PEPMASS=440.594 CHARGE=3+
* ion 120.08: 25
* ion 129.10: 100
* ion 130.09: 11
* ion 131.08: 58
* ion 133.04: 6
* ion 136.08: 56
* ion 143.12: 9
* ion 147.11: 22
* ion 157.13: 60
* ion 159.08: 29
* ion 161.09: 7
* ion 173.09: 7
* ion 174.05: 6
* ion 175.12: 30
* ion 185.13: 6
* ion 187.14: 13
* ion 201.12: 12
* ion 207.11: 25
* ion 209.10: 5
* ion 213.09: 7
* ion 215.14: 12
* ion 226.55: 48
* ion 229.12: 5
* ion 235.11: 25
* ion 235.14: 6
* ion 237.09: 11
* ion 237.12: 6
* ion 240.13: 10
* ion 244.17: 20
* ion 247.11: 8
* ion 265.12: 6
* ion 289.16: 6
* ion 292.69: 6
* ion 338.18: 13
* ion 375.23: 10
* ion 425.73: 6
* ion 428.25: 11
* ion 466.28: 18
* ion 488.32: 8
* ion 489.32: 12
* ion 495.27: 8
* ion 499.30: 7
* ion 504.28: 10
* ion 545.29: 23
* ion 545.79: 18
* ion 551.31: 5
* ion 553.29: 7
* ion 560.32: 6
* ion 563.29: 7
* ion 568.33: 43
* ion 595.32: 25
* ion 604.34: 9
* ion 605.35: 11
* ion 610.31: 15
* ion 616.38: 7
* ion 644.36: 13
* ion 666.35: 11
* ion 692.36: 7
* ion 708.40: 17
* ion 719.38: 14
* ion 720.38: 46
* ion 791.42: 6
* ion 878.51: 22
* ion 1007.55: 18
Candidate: AIKEGLLEKYR (confidence 99%)
Modifications: none
Elemental formula: C60H102N16O17
Intensity explained: 32%
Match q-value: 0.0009
Stretches of unproven order: A1-I2
What each peak is: 175.12 -> y1, 338.18 -> y2, 466.28 -> y3, 595.32 -> y4, 708.40 -> y5, 878.51 -> y7, 1007.55 -> y8, 504.28 -> y8^2+, 568.33 -> y9^2+, 185.13 -> b2, 499.30 -> b5, 289.16 -> y4-H2O^2+, 495.27 -> y8-H2O^2+, 157.13 -> a2, 428.25 -> int IKEG, 136.08 -> immonium Y

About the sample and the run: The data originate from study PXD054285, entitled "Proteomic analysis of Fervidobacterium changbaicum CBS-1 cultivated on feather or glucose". Source species: Fervidobacterium changbaicum. Conditions of this sample: strain: CBS-1; genome: CP026721. enzyme=trypsin. The instrument used was Orbitrap Exploris 480.